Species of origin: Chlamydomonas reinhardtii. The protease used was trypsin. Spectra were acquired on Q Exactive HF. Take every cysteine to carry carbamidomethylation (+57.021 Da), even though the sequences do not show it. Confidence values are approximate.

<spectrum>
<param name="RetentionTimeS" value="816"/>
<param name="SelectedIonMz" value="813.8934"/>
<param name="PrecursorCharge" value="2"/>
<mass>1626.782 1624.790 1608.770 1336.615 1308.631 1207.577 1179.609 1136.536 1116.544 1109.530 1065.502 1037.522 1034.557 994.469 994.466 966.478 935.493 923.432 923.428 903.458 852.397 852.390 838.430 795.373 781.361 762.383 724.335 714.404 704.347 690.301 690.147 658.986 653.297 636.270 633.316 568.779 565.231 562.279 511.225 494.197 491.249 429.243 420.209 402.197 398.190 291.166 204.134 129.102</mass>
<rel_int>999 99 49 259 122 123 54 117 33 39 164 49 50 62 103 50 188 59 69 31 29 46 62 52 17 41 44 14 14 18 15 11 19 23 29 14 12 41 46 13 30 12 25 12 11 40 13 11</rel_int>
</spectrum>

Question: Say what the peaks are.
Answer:
y2 204.134
y3 291.166
y4 420.209
y5 491.249
y6 562.279
y7 633.316
y8 704.347
y11 903.458
y14 1116.544
b4 511.225
b6 653.297
b7 724.335
b8 795.373
b9 852.397
b10 923.432
b11 994.469
b12 1065.502
b13 1136.536
b13++ 568.779
b14 1207.577
b15 1336.615
y1-H2O 129.102
y4-H2O 402.197
b4-NH3 494.197
b5-NH3 565.231
b6-NH3 636.270
a11 966.478
a15 1308.631
p 1626.782

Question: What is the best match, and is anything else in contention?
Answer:
* (pyro)-QRQDAAAAGAAAAAESGK (0.99)

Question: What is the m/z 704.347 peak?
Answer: The peak at m/z 704.347 is y8: the last 8 residues (AAAAESGK), charge 1+.

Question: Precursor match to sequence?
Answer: Calculation gives m/z 813.8952, hence an error of -2.2 ppm.

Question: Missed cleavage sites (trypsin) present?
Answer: The enzyme failed to cut after R2, giving a count of 1.

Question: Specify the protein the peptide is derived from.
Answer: tRNA (guanine-N(7)-)-methyltransferase non-catalytic subunit (CHLRE_08g374800v5, A0A2K3DHL4), residues 603 to 620.